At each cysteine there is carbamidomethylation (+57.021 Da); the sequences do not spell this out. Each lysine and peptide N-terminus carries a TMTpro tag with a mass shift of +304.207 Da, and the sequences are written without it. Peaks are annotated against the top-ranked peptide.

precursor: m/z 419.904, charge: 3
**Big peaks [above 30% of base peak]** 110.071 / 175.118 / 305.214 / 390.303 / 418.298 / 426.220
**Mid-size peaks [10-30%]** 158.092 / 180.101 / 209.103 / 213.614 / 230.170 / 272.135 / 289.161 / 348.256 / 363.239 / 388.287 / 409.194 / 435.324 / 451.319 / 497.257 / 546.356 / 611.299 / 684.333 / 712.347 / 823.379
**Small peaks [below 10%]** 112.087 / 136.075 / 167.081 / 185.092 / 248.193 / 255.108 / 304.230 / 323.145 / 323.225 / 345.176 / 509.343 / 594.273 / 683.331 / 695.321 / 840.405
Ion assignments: 418.298 = b1, 305.214 = cleaved tag, 175.118 = y1, 110.071 = Imm-H, 390.303 = a1, 426.220 = y3, 289.161 = y2, 497.257 = y4, 546.356 = b2, 611.299 = y5, 712.347 = y6, 272.135 = y2-NH3, 409.194 = y3-NH3, 213.614 = y3^2+, 209.103 = internal-AH, 158.092 = y1-NH3, 823.379 = y7-NH3, 594.273 = y5-NH3, 695.321 = y6-NH3, 112.087 = Imm-R-NH3, 323.145 = internal-NAH, 840.405 = y7
Peptide: LQTNAHNR
Est. probability: 0.99
Intensity explained: 74%; Protein: Volume-regulated anion channel subunit LRRC8C (Lrrc8c, Q8R502); Residues: 418-425; Observed mass: 1256.690 Da; Order not fixed by the main ion series: none

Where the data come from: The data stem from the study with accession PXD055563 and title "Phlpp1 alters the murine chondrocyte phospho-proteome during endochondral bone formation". Species sampled: Mus musculus. The sample: material: chondrocytes; extract: total protein (unenriched); fraction: 03. The peptides result from digestion with trypsin. The mass spectrometer was Orbitrap Fusion Lumos.